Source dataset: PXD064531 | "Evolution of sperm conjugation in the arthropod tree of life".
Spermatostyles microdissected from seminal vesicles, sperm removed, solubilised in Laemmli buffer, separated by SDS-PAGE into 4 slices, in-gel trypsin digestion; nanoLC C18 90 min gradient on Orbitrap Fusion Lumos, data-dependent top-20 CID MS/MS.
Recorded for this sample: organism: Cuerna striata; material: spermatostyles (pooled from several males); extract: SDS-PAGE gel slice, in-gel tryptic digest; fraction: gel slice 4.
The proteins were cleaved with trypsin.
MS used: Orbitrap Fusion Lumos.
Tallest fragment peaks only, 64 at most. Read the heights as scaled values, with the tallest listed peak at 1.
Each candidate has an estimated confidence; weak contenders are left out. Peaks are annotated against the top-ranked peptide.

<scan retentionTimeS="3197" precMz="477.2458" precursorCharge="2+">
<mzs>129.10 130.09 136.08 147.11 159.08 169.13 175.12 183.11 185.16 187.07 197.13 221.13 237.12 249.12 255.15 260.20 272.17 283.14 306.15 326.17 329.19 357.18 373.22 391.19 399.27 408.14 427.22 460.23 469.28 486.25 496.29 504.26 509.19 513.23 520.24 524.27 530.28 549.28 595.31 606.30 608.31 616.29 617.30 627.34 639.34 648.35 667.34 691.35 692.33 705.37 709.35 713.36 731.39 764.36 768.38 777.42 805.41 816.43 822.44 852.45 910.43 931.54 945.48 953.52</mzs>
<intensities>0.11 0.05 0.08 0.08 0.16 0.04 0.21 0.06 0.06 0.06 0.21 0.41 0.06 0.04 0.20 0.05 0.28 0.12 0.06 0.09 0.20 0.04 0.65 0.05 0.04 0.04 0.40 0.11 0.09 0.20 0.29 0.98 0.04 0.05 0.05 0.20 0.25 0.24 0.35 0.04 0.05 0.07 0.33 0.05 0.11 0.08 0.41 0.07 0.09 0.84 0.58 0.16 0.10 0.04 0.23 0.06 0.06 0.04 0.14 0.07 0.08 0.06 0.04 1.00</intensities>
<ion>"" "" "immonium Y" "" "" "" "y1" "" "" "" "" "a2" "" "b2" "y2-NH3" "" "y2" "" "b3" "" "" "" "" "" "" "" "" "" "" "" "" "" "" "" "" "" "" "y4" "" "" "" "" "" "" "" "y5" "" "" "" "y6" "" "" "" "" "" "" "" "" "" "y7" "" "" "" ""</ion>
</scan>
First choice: TFGVYNPR
Estimated confidence: confident
Theoretical neutral mass: 952.4767 Da | Bonds covered: 6 of 7
Further peaks fit a co-eluting peptide: RELMHFPESER, charge 3, m/z 477.57; its peaks: 391.19 = y3; 520.24 = y4; 530.28 = b4; 667.34 = b5; 764.36 = y6